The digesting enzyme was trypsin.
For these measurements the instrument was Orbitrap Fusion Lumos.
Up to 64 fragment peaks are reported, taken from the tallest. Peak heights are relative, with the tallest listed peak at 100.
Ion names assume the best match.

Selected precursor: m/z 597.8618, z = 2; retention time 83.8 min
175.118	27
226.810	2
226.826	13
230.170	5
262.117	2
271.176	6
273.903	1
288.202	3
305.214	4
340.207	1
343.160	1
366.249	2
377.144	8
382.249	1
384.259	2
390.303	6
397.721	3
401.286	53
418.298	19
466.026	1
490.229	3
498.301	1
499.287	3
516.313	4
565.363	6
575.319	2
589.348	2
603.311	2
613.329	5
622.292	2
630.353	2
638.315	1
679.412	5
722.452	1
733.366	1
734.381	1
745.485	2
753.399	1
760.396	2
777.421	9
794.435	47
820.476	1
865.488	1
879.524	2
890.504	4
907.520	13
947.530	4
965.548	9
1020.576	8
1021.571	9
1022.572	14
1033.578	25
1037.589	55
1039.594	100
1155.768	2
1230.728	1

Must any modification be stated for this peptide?
Yes, it carries a TMTpro tag on the N-terminus.

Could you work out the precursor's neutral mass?
M = (m/z − 1.00728) × 2 = 1193.709 Da.

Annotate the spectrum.
175.118 (y(1)), 288.202 (y(2)), 401.286 (y(3)), 516.313 (y(4)), 630.353 (y(5)), 777.421 (y(6)), 418.298 (b(1)), 565.363 (b(2)), 679.412 (b(3)), 794.435 (b(4)), 907.520 (b(5)), 271.176 (y(2)-17), 384.259 (y(3)-17), 498.301 (y(4)-18), 499.287 (y(4)-17), 613.329 (y(5)-17), 760.396 (y(6)-17), 390.303 (a(1)), 879.524 (a(5)), 589.348 (precursor-17^2), 262.117 (internal-FN), 343.160 (internal-NDL), 377.144 (internal-FND), 490.229 (internal-FNDL), 305.214 (cleaved tag)

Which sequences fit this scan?
  [+304.2071]-IFNDLLR, 99%

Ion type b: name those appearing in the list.
b1, b2, b3, b4 and b5.

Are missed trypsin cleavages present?
None.

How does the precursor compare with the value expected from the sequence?
Theory gives m/z 597.8619; the error is then -0.2 ppm.